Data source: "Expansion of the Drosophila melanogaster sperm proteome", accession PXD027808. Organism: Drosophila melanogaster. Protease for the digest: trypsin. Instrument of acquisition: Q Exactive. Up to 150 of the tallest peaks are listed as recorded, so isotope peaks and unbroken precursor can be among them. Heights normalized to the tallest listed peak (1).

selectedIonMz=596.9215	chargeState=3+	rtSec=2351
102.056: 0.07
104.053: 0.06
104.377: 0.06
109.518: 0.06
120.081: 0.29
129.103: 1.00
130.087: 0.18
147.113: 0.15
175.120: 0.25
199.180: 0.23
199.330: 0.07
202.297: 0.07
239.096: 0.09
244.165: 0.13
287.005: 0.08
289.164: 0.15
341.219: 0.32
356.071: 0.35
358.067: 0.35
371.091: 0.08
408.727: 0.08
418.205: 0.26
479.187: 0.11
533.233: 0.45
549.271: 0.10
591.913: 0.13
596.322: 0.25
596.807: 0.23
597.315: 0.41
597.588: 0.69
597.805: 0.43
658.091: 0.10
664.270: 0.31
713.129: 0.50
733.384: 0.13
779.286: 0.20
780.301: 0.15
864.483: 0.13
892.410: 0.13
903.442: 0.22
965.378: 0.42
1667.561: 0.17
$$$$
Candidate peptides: {"KM(ox)DKFETNDMDENR": 0.85}
Modified residues: oxidation on M2 | Chemical formula: C71H113N21O29S2 | Calculated mass: 1787.7454 Da | Mass error: -1.6 ppm | Explained intensity: 21% | Backbone bonds with an ion: 6 of 13 | Residues whose order the peaks leave open: K1-N8
Peak annotations: 102.056 (imm E); 104.053 (imm M); 120.081 (imm F); 175.120 (y1); 289.164 (y2); 418.205 (y3); 533.233 (y4); 664.270 (y5); 779.286 (y6)